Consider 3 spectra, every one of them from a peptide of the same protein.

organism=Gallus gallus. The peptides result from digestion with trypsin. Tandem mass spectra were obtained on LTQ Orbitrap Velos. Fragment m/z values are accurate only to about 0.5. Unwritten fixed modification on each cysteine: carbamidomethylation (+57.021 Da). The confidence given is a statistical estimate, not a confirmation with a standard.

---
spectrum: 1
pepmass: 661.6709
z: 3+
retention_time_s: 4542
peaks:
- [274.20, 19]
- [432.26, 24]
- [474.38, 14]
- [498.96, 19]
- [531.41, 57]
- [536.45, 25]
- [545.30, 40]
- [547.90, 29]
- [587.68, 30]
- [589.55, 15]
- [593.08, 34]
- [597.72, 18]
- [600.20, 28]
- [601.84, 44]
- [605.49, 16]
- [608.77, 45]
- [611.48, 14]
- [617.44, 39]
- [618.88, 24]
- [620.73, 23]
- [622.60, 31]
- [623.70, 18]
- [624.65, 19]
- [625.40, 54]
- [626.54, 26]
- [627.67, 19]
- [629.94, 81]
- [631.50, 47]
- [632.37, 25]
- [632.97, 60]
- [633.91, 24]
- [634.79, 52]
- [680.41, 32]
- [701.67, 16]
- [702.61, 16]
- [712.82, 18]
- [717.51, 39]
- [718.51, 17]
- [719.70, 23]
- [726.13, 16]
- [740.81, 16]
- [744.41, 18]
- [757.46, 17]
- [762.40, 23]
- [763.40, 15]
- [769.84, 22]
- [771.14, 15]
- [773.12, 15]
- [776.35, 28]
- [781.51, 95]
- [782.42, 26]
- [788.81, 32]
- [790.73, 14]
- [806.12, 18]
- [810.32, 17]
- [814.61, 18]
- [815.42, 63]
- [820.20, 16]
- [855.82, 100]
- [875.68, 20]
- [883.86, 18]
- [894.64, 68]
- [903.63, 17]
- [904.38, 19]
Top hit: SWAQKQCSIITSEVFAK [99%]
Fragment ions:
  274.20 b2
  545.30 b9++
  547.90 y10++
  601.84 b10++
  632.97 y16+++
  680.41 y6
  781.51 y7
  782.42 y7 13C
  820.20 y14++
  855.82 y15++
  894.64 y8

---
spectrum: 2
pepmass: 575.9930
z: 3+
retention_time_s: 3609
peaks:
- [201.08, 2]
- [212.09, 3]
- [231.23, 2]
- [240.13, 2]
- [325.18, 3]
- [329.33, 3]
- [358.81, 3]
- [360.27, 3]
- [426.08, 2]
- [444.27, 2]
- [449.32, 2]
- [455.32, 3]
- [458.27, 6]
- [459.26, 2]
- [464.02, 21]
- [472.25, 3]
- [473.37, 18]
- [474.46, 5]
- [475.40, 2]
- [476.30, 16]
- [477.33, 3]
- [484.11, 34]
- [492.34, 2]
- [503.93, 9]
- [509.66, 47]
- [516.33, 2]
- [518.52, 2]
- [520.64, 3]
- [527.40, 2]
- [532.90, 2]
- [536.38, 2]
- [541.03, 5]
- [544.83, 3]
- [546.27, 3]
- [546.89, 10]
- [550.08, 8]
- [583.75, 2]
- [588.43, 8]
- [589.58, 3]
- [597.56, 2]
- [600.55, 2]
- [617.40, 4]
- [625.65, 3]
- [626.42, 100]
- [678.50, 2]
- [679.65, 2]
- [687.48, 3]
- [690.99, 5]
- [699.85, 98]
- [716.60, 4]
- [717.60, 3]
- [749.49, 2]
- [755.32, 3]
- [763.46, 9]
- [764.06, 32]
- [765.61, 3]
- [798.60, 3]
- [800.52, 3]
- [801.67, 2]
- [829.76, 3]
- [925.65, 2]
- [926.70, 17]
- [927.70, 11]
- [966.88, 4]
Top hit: AEKFPNIPLKDLGQR [99%]
Fragment ions:
  329.33 b3
  358.81 y6++
  360.27 y3
  464.02 y8++
  473.37 y4
  474.46 y4 13C
  476.30 b4
  477.33 b4 13C
  509.66 y13+++
  520.64 y9++
  588.43 y5
  589.58 y5 13C
  687.48 b6
  699.85 y12++
  716.60 y6
  763.46 y13++
  800.52 b7
  926.70 y8
  927.70 y8 13C

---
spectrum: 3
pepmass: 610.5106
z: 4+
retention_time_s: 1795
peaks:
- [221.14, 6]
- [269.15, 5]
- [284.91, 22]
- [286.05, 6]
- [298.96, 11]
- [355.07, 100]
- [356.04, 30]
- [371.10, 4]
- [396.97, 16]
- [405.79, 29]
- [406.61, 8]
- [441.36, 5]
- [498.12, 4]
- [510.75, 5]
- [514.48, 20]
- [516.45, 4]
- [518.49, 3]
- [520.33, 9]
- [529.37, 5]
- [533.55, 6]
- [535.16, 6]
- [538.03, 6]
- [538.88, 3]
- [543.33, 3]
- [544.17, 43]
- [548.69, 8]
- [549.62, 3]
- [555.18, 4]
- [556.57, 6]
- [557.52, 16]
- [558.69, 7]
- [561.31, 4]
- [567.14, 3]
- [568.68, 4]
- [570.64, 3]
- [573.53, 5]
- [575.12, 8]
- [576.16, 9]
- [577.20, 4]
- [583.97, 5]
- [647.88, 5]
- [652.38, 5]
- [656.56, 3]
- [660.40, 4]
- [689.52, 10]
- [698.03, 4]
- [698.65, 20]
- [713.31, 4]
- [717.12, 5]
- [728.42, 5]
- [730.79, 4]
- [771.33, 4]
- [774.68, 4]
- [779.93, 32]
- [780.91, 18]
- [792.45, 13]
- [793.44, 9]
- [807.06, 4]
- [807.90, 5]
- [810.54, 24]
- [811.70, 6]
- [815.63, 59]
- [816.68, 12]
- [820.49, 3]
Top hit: KECHCTYEGETYAPGTSFSSK [99%]
Fragment ions:
  405.79 y8++
  520.33 b12+++
  544.17 b13+++
  689.52 b11-H2O++
  698.65 b11++
  713.31 y7
  779.93 b12++
  792.45 y8-H2O
  810.54 y8
  811.70 y8 13C
  815.63 b13++

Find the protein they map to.
VWFD domain-containing protein (MUC5ACL, A0A8V0ZTK4).